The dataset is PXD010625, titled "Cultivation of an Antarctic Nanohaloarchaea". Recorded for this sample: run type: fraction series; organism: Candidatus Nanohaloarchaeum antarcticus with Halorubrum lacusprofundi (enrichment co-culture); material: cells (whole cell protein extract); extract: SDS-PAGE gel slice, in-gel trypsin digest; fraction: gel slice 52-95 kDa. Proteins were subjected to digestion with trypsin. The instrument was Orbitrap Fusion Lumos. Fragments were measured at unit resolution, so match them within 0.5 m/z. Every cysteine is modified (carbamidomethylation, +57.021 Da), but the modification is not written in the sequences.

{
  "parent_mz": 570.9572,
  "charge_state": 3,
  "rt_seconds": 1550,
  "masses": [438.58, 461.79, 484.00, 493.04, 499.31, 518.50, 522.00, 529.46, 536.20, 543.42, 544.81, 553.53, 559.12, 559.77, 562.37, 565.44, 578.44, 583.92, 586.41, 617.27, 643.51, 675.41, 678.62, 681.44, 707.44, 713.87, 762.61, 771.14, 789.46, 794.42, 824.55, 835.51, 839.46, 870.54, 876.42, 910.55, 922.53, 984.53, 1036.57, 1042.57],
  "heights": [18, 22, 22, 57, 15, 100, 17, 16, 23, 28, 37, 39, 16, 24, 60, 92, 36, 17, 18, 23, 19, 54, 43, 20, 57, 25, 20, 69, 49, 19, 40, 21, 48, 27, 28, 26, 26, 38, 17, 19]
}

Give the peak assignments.
461.79 y7++, 562.37 b4+, 578.44 y4+, 675.41 b5+, 707.44 y5+, 789.46 b6+, 835.51 y6+, 876.42 b7+, 922.53 y7+, 1036.57 y8+

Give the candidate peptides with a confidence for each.
#1 RFEELNSQEFQKR | 99%

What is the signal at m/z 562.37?
m/z: 562.37 | Ion: b4+ | Description: the first 4 residues (RFEE), charge 1+

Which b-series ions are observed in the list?
b4, b5, b6 and b7.

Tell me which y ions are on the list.
y4, y5, y6, y7 and y8.